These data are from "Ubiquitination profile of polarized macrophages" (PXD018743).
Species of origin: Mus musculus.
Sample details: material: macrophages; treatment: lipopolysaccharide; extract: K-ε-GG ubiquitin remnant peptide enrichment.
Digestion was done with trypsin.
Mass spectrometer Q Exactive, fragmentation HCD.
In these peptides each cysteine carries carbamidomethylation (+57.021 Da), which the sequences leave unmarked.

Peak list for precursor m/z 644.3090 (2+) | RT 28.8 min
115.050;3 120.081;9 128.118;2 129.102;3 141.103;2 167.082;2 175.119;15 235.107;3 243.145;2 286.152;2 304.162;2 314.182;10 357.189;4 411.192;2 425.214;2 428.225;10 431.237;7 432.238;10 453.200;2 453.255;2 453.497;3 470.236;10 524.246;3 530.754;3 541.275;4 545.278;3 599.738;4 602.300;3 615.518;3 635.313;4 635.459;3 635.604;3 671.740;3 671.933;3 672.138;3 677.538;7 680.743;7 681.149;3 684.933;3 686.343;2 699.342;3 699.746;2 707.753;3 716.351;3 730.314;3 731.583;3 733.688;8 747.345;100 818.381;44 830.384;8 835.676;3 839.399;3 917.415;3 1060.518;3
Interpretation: (ac)-ANK(gg)APSQMER - 0.99
Modified residues: acetylation on the N-terminus and a diglycine remnant of ubiquitin on K3; Molecular formula: C51H86N18O19S; Share of listed intensity explained: 58%; Bonds covered: 5 of 9; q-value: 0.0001; Protein's organism: Mus musculus; Precursor neutral mass: 1286.603 Da
Interpreted peaks:
175.119: y1
286.152: y2-18
304.162: y2
314.182: int(K(gg)A)
357.189: int(NK(gg))
428.225: int(NK(gg)A)
470.236: b3
524.246: b4-17
541.275: b4
730.314: y6-17
747.345: y6
818.381: y7
1060.518: y8